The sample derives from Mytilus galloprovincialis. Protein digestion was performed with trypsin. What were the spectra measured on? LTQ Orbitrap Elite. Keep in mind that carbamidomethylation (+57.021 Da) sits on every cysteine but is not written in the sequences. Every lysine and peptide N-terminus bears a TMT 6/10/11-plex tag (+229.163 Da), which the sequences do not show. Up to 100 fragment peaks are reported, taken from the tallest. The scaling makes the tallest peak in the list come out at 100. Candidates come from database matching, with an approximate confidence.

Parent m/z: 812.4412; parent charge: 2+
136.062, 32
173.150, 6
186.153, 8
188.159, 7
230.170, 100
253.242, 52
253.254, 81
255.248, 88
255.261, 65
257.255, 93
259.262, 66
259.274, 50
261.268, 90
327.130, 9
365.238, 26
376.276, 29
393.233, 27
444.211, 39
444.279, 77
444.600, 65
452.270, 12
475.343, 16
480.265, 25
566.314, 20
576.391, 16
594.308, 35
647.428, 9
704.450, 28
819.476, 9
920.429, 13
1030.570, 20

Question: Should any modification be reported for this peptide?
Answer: No.

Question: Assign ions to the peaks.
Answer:
- y1, 376.28
- y2, 475.34
- y3, 576.39
- y4, 647.43
- y5, 704.45
- y6, 819.48
- y8, 1030.57
- b1, 393.23
- b2, 480.27
- b3, 594.31
- b6, 920.43
- a1, 365.24
- a2, 452.27
- a3, 566.31
- PND internal, 327.13
- cleaved tag, 230.17

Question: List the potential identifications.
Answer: YSNPNDGATVK - 99%

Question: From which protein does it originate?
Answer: peptidylprolyl isomerase (MGAL_10B081789, A0A8B6G566), residues 151 to 161.

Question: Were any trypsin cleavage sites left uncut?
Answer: No missed cleavages.

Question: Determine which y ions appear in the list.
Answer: y1, y2, y3, y4, y5, y6 and y8.